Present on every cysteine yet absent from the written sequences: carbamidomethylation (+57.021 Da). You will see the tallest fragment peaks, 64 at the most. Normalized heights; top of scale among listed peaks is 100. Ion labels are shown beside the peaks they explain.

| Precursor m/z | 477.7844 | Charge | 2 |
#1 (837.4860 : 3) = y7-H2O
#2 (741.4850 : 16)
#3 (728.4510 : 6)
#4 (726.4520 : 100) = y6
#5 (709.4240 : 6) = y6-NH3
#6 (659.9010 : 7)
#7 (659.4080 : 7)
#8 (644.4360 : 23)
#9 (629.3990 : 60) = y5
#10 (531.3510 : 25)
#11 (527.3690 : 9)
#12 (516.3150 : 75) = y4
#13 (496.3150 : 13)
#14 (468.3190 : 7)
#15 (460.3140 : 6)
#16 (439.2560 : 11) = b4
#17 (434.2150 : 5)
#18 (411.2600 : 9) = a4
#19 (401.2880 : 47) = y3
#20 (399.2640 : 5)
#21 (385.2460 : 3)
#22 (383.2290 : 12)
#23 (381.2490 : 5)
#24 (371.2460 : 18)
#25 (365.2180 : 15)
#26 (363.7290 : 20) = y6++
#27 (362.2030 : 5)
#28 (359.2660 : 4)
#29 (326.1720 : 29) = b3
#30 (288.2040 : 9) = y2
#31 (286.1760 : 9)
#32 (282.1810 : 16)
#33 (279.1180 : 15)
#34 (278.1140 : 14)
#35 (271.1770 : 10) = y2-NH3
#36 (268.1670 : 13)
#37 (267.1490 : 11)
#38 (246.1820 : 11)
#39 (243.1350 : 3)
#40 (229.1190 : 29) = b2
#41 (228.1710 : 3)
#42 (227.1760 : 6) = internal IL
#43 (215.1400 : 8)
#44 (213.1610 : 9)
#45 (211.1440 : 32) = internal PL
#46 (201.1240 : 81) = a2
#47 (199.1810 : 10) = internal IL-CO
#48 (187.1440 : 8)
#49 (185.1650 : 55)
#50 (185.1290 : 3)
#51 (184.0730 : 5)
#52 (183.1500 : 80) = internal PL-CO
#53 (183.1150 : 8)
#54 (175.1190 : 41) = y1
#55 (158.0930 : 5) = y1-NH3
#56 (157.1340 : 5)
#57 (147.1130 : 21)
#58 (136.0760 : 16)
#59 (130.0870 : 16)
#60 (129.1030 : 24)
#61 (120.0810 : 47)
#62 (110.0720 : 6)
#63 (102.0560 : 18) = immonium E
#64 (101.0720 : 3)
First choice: VEPLDILR
Est. probability: 99%
Runners-up: n/a
Mods: none
Formula: C43H75N11O13
Precursor mass error: -0.3 ppm
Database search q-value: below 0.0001
Neutral mass: 953.554 Da
Residues whose order the peaks leave open: V1-E2

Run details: The sample was sourced from Neurospora crassa. The sample: strain: FGSC 2489; genotype: wild type; medium: Vogel's salts, pre-grown on 2% sucrose; treatment: cellobiose; dose: 0.5%; time: 2 minute. The protease used was trypsin. Instrument | Q Exactive.